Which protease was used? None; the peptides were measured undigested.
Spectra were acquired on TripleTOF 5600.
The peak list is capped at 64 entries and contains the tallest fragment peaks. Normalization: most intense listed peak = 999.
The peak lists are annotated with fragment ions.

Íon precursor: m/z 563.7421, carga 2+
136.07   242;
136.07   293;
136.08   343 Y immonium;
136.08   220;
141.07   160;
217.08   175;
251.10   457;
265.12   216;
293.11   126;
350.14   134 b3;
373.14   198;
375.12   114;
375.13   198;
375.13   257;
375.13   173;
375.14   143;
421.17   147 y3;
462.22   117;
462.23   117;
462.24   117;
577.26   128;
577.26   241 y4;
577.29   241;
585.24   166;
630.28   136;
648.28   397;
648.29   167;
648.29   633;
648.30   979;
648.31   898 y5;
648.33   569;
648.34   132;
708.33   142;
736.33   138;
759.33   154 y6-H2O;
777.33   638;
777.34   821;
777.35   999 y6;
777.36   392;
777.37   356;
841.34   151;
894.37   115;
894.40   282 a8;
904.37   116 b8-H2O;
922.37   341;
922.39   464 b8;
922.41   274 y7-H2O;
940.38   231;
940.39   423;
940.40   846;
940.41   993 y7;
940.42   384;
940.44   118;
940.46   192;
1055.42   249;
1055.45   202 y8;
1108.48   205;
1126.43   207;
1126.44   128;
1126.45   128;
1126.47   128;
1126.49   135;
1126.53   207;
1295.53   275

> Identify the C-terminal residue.
Tryptophan, W.

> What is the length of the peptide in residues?
The peptide is 9 residues long.

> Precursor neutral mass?
By the relation M = (m/z − 1.00728) × 2, M is 1125.470 Da.

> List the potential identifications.
1. ADYEARESW: 0.99

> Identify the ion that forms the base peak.
The signal at m/z 777.35 corresponds to y6, namely the last 6 residues (EARESW), charge 1+.

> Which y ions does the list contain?
y3, y4, y5, y6, y7 and y8.

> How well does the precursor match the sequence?
The computed m/z is 563.7436; the error is therefore -2.7 ppm.

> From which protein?
S phase cyclin A-associated protein in the endoplasmic reticulum (SCAPER, Q9BY12), residues 495 to 503.